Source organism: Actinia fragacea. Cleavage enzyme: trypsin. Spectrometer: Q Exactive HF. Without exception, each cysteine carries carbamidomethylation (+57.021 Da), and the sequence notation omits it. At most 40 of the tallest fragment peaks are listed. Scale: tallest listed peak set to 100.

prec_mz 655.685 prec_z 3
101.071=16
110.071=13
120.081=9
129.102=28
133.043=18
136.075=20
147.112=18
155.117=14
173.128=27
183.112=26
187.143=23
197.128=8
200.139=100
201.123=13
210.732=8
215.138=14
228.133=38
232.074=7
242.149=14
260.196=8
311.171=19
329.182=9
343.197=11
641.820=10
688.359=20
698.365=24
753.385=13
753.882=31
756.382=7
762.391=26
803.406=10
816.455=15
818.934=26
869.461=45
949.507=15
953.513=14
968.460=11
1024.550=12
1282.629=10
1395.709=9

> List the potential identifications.
NLTIQLEEAHKGNEQLK
Reliability: 99%

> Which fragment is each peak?
200.139 = a2; 869.461 = y15²⁺; 228.133 = b2; 753.882 = y13-NH3²⁺; 129.102 = y1-H2O; 762.391 = y13²⁺; 818.934 = y14²⁺; 698.365 = y12²⁺; 187.143 = int(LT-CO); 688.359 = y6; 311.171 = b3-H2O; 147.112 = y1; 101.071 = immonium Q; 816.455 = y7; 953.513 = y8; 215.138 = int(LT); 242.149 = int(IQ); 110.071 = immonium H; 753.385 = y13-H2O²⁺; 1024.550 = y9; 343.197 = int(TIQ); 641.820 = y11²⁺; 1282.629 = y11; 329.182 = b3; 1395.709 = y12; 260.196 = y2; 197.128 = int(LT-H2O)

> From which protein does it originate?
GRIP and coiled-coil domain-containing protein 2-like (LOC116301995, A0A6P8IJG5, Actinia tenebrosa), residues 396 to 412.

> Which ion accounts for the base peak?
Peak at m/z 200.139, assigned a2: the first 2 residues (NL), charge 1+, minus CO.

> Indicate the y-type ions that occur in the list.
y1, y2, y6, y7, y8, y9, y11, y12, y13, y14 and y15.

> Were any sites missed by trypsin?
After K11; 1 in total.